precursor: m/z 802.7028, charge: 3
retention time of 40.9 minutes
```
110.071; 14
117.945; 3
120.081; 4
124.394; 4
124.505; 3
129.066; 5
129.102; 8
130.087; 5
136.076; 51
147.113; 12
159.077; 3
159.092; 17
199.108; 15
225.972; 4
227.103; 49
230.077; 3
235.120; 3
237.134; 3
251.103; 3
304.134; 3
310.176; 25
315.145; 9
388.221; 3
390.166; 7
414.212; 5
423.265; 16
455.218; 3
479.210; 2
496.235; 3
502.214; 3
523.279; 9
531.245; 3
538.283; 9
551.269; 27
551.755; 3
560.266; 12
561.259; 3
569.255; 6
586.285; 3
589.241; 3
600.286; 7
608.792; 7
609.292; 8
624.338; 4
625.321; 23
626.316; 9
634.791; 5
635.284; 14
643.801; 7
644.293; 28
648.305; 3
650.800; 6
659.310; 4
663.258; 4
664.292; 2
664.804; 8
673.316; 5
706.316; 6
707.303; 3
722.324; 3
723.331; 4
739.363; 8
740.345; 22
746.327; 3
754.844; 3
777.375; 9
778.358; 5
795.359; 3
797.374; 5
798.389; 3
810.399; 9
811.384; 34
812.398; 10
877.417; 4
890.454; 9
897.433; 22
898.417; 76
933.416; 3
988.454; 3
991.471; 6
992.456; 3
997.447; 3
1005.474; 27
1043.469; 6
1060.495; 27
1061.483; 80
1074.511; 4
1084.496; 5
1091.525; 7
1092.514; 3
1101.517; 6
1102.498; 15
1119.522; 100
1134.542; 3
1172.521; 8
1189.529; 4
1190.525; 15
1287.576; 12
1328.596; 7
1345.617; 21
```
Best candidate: GAWVHPEIDNPEYSADSN(+0.98)IYK
Confidence: 0.99
PTMs: deamidation on N18
Formula: C108H152N26O37
Precursor error: +2.2 ppm
Share of listed intensity explained: 79%
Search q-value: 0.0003
Measured neutral mass: 2405.087 Da
Order not shown by the fragments: G1-A2, P6-E7
Peaks accounted for: 147.113 [y1], 310.176 [y2], 423.265 [y3], 538.283 [y4], 625.321 [y5], 740.345 [y6], 811.384 [y7], 898.417 [y8], 1061.483 [y9], 531.245 [y9 2+], 1190.525 [y10], 1287.576 [y11], 644.293 [y11 2+], 129.066 [b2], 315.145 [b3], 414.212 [b4], 551.269 [b5], 777.375 [b7], 890.454 [b8], 1005.474 [b9], 1119.522 [b10], 560.266 [b10 2+], 608.792 [b11 2+], 1345.617 [b12], 673.316 [b12 2+], 754.844 [b13 2+], 129.102 [y1-H2O], 130.087 [y1-NH3], 1043.469 [y9-H2O], 1172.521 [y10-H2O], 635.284 [y11-H2O 2+], 1101.517 [b10-H2O], 1102.498 [b10-NH3], 551.755 [b10-NH3 2+], 600.286 [b11-NH3 2+], 1328.596 [b12-NH3], 664.804 [b12-NH3 2+], 746.327 [b13-NH3 2+], 523.279 [a5], 1091.525 [a10], 159.077 [int(SA)], 199.108 [int(PE-CO)], 227.103 [int(PE)], 230.077 [int(DN)], 235.120 [int(HP)], 237.134 [int(VH)], 251.103 [int(YS)], 390.166 [int(PEY)], 455.218 [int(PEID)], 569.255 [int(PEIDN)], 110.071 [H immonium], 136.076 [Y immonium], 159.092 [W immonium], 609.292 [b11 2+ isotope]

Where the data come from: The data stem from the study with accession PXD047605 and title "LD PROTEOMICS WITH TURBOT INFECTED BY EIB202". The sample is from Scophthalmus maximus. Digestion was done with trypsin. MS2 spectra: HCD, acquired on Q Exactive HF.